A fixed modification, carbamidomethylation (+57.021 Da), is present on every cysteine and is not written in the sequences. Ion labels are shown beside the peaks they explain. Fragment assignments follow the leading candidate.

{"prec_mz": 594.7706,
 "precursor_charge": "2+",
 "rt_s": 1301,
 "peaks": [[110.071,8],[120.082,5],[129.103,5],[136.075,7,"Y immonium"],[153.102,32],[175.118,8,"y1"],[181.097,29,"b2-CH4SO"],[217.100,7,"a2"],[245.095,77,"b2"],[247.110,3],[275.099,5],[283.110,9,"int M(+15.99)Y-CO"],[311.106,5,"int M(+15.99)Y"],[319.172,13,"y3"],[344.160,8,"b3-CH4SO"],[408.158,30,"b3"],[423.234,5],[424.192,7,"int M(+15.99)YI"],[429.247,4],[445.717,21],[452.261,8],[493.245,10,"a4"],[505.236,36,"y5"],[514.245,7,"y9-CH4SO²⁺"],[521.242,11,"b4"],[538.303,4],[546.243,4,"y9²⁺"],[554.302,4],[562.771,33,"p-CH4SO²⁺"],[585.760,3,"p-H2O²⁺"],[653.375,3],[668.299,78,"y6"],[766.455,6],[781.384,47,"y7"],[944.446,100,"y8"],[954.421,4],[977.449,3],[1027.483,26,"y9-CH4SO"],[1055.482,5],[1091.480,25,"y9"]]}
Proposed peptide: PM(+15.99)YIYGEGSR
Assignment confidence: 99%
Other contenders: none in contention
Theoretical neutral mass: 1187.5281 Da
Precursor mass error: -1.2 ppm
Bonds covered: 7 of 9
Protein match: 3 beta-hydroxysteroid dehydrogenase/Delta 5-->4-isomerase type 1 (HSD3B1, P14060)
Position in protein: 187-196
Protein's organism: Homo sapiens
Order not shown by the fragments: G6-E7, G8-S9

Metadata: The analysed material came from Homo sapiens. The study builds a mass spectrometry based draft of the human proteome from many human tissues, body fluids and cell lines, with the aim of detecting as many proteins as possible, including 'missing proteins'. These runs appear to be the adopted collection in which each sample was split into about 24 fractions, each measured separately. Protease for the digest: trypsin. Fragmentation was done with HCD.